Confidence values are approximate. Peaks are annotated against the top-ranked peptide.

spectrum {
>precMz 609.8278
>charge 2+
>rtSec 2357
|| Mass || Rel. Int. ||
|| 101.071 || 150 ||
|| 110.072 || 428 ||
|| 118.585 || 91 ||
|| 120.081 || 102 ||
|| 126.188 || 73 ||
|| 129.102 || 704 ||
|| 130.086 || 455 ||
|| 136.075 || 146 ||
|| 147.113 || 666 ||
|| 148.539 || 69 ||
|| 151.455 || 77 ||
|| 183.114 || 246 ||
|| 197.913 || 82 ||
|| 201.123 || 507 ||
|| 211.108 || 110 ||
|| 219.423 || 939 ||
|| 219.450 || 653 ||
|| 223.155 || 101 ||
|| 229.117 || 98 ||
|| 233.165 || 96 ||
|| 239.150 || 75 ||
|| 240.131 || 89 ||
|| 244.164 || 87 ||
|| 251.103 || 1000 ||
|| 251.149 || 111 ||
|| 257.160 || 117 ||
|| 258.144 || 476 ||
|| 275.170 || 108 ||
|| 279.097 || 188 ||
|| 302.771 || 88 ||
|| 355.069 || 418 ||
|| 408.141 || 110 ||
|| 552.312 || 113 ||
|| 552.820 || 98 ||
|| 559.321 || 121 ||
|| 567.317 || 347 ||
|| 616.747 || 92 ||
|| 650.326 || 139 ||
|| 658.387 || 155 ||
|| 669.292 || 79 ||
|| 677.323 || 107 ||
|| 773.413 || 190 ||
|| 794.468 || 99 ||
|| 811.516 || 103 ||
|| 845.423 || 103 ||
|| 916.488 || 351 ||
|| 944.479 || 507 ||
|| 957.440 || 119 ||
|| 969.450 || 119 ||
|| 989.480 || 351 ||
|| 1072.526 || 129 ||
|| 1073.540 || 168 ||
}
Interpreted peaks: 251.103 = a2, 129.102 = y1-H2O, 147.113 = y1, 944.479 = b8, 258.144 = y2-NH3, 130.086 = y1-NH3, 916.488 = a8, 279.097 = b2, 101.071 = imm. Q, 136.075 = imm. Y, 1072.526 = b9, 257.160 = y2-H2O, 552.312 = y9^2, 408.141 = b3, 275.170 = y2, 677.323 = b5, 811.516 = y7, 845.423 = b7
Peptide candidates: {"DYEIRPAVQK": "99%"}
Modified residues: none
Calculated monoisotopic mass: 1217.6404 Da
Precursor mass error: +0.5 ppm
Intensity explained: 46%
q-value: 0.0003
Protein: Heme oxygenase (Ho, Q9VGJ9)
Location: 108-117
Protein's organism: Drosophila melanogaster
Measured neutral mass: 1217.641 Da
Stretches of unproven order: I4-R5, P6-A7
Looks chimeric with: EVTDDVNQGLK (2+), giving 229.117 = b2, 559.321 = y5, 658.387 = y6, 773.413 = y7, 989.480 = y9

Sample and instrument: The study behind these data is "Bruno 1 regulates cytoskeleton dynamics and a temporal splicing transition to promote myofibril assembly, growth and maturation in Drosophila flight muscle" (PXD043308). Material from Drosophila melanogaster was analysed. Enzymatic digestion was performed using trypsin. These are HCD spectra acquired on Q Exactive HF.